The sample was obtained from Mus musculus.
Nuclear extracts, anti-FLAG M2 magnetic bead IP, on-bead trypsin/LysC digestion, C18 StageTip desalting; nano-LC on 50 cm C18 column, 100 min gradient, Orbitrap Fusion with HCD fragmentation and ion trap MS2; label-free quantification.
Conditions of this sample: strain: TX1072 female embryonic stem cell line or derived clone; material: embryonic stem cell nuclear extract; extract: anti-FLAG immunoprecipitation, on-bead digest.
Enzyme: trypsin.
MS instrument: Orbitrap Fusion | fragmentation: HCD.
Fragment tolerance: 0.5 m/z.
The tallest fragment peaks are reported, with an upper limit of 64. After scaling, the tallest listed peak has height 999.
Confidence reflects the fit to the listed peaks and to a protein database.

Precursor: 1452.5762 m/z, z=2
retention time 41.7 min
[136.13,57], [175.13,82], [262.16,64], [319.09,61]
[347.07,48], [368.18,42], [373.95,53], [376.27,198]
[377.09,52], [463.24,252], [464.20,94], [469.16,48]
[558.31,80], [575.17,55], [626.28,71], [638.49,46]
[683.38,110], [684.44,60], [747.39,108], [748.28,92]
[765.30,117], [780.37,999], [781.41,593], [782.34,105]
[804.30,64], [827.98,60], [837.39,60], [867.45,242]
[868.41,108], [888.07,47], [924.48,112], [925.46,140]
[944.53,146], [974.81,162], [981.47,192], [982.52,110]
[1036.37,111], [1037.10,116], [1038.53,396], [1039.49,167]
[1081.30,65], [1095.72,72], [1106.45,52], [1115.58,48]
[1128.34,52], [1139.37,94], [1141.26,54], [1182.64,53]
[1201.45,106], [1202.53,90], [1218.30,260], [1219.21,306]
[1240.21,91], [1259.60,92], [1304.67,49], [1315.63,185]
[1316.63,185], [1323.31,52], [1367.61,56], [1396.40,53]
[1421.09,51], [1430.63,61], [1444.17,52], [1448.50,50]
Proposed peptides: {"GGGGYGGSGDGYNGFGNDGGYGGGSPGYSGGSR": "secure"}
Elemental formula: C120H162N38O48
Mass error: -0.9 ppm
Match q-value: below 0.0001
Protein match: Heterogeneous nuclear ribonucleoprotein A1 (Hnrnpa1, Q5EBP8)
Residues: 233-265
Organism: Mus musculus
Neutral mass: 2903.138 Da
Residues whose order the peaks leave open: G1-D10, G11-N17
What each peak is:
- immonium Y, 136.13
- y1, 175.13
- y2, 262.16
- y3, 319.09
- y4, 376.27
- y4 isotope, 377.09
- y5, 463.24
- y5 isotope, 464.20
- b8-H2O, 575.17
- y6, 626.28
- y7, 683.38
- y7 isotope, 684.44
- b10-H2O, 747.39
- b10, 765.30
- y8, 780.37
- y8 isotope, 781.41
- b11-H2O, 804.30
- y9, 867.45
- y9 isotope, 868.41
- y10, 924.48
- y11, 981.47
- y11 isotope, 982.52
- y12, 1038.53
- y12 isotope, 1039.49
- b13-H2O, 1081.30
- b14-NH3, 1139.37
- y13, 1201.45
- y13 isotope, 1202.53
- y15, 1315.63
- y15 isotope, 1316.63
- y16, 1430.63